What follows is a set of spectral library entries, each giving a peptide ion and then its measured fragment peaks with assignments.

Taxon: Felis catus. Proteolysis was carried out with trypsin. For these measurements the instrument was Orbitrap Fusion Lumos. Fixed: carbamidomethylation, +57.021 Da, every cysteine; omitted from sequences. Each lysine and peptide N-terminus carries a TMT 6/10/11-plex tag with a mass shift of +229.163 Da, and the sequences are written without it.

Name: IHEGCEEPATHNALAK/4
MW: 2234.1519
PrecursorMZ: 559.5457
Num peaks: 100
102.05 13 imm E
110.07 73 imm H
133.04 11 imm C(cam)
169.10 10 internal PA
186.09 5 internal NA
211.12 4 internal TH-28
218.06 5 internal GC
226.66 20
230.17 23 intact tag
239.11 4 internal TH
240.66 24 b2^2
252.11 8 internal HN
252.13 12 internal PAT-18
270.14 7 internal PAT
290.08 3 internal CE
291.18 8
305.18 23 b3^2
306.12 3
315.26 9 a1
323.15 3 internal HNA
329.09 5 internal EGC-18
333.69 34 b4^2
342.21 4
343.25 36 b1
347.10 3 internal EGC
353.16 3 internal THN
368.20 19
376.27 45 y1
390.70 4
399.71 43
399.74 3
407.20 5 internal PATH
413.71 28 b5^2
418.72 4
419.12 5 internal CEE
432.72 16
433.26 5 y6-17^2
441.77 17 y6^2
446.31 3
447.31 100 y2
452.32 11 a2
464.23 15
469.22 5 b6-18^2
478.23 45 b6^2
480.31 58 b2
482.56 4
488.24 7
491.56 5
497.57 9 b11^3
514.90 4
519.75 5
521.25 11 internal PATHN
526.58 7
528.75 11
529.58 8
533.74 14 b7-18^2
535.58 29 b12^3
536.24 3
542.75 75 b7^2
546.78 3
547.28 5
555.29 6 prec-17^4
555.54 4 prec-17^4 M+1
567.33 7 y9-18^2
567.83 10 y9-17^2
575.94 3
576.34 41 y9^2
578.33 8
581.95 5
582.27 11 b8-18^2
591.28 30 b8^2
609.35 16 b3
612.79 4
617.79 7 b9-18^2
626.79 25 b9^2
631.43 59 y4
631.86 10 y10-18^2
641.42 4
642.85 7
659.31 4
666.37 20 b4
668.31 24 b10-18^2
677.32 11 b10^2
705.38 4 y11^2
724.38 9
728.45 9 y5-17
745.47 49 y5
756.44 5
785.39 4 y12^2
798.41 3 a5
813.90 7 y13^2
826.40 11 b5
838.38 4 b13^2
882.53 8 y6
955.45 9 b6
1056.50 3 a7
1066.48 4 b7-18
1084.49 36 b7
1151.67 4 y9
1335.61 4 b10-18
Conf.: 99%